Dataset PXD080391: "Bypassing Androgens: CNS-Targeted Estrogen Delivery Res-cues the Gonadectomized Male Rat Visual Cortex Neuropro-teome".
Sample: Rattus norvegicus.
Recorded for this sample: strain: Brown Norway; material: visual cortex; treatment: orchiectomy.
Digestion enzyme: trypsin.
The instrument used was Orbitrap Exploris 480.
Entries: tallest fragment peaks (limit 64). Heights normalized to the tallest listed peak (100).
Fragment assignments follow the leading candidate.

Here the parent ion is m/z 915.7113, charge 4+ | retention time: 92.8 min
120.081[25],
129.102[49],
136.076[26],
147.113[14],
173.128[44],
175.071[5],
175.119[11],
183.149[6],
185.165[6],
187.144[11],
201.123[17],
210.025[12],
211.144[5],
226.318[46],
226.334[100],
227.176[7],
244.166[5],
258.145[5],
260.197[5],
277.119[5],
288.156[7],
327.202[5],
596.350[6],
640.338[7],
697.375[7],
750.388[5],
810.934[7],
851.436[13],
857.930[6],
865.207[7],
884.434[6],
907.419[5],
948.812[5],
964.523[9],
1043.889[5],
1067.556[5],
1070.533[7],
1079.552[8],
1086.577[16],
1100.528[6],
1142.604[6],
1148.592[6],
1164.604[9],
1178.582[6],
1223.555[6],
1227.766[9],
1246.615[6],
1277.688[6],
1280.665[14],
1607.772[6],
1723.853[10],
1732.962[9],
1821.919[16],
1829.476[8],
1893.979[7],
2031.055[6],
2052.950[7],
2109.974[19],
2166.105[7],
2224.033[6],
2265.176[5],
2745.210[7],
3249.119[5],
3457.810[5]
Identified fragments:
- immonium F, 120.081
- immonium Y, 136.076
- y1, 175.119
- a2, 187.144
- y6, 750.388
- y7, 851.436
- y8, 964.523
- y21-H2O++, 1142.604
- y10, 1164.604
- y11, 1277.688
- y17, 1893.979
- y18, 2031.055
- b19-NH3, 2052.950
Assignment: TLKNGTTTAC[Carbamidomethyl]YFGTIHTDSSLILAEITDKFGQR (90%)
Calculated monoisotopic mass: 3658.8301 Da | Mass error: -3.8 ppm | Share of listed intensity explained: 19% | Bond coverage: 8 of 32 | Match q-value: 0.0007 | Source protein: Guanine deaminase (Gda, Q9WTT6) | Position in protein: 131-163 | Taxon: Rattus norvegicus | Precursor neutral mass: 3658.816 Da | Order not fixed by the main ion series: T1-I15, T17-I22, A24-E25, D28-Q32